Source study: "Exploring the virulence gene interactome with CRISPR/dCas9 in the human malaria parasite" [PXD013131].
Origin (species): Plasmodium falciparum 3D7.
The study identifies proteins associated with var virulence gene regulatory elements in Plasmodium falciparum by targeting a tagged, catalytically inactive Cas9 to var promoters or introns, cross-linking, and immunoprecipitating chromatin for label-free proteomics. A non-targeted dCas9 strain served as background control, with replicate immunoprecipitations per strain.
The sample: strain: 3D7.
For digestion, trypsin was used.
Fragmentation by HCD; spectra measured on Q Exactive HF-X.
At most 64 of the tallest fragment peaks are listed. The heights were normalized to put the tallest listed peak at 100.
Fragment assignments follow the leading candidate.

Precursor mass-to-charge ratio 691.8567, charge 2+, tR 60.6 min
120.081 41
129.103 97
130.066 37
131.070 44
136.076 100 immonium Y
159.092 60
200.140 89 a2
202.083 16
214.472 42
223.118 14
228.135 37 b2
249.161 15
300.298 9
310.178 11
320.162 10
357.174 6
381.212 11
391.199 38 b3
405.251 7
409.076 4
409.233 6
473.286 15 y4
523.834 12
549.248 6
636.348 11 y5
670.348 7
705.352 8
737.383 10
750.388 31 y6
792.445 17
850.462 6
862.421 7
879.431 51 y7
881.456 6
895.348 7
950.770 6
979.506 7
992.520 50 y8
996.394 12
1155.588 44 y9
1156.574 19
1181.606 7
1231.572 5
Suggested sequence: NLYLENYANIR (very strong)
Modifications: none; Theoretical neutral mass: 1381.6990 Da; Backbone bonds with an ion: 6 of 10; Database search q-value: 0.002; Organism: Plasmodium falciparum